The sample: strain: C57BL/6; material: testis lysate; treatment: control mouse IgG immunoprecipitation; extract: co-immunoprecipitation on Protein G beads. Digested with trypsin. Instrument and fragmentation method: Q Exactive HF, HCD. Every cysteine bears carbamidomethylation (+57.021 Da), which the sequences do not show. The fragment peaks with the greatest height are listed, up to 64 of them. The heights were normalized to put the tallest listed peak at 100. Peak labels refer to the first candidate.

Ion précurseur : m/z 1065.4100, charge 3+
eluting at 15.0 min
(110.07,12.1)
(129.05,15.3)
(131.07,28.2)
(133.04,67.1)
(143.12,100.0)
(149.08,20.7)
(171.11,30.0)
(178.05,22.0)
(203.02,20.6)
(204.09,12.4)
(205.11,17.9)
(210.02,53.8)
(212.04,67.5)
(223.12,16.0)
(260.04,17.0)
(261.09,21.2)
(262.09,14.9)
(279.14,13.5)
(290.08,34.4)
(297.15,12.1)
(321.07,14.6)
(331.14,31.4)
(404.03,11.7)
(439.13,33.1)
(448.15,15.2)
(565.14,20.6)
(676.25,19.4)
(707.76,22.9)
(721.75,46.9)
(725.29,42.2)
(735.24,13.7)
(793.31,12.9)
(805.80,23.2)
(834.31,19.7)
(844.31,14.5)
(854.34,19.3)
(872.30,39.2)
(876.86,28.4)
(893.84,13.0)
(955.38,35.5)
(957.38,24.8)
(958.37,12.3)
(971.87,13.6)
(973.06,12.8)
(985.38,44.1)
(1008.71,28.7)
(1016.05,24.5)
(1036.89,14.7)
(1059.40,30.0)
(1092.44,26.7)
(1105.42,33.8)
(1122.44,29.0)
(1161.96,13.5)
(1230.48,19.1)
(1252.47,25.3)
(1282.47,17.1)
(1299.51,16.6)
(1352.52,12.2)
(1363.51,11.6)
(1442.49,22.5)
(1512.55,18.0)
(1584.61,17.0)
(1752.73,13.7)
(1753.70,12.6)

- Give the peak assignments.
  * 143.12 = a2
* 133.04 = immonium C(cam)
* 721.75 = b11^2
* 985.38 = b8
* 725.29 = y6
* 872.30 = b7
* 955.38 = y8
* 290.08 = internal-CE
* 1105.42 = y18^2
* 439.13 = y3
* 331.14 = b3
* 1059.40 = p-H2O^3
* 171.11 = b2
* 1122.44 = b9
* 1008.71 = y24^3
* 876.86 = y15^2
* 1092.44 = y9
* 1252.47 = y10
* 805.80 = b13^2
* 1442.49 = b11
* 261.09 = y2-H2O
* 565.14 = internal-CCED
* 834.31 = b14^2
* 854.34 = y7
* 1230.48 = y20^2
* 1512.55 = y24^2
* 1282.47 = b10
* 1584.61 = y13
* 1299.51 = b21^2
* 448.15 = internal-GTCE
* 262.09 = internal-TC
* 1036.89 = y17^2
* 321.07 = internal-CC
* 844.31 = a7
* 735.24 = b6
* 971.87 = b16^2
* 1161.96 = y19^2
* 1352.52 = y22^2
* 110.07 = immonium H
* 1363.51 = y11-NH3

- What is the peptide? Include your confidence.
  1. AVCCEDHIHCCPAGFQCHTEKGTCEM: 99%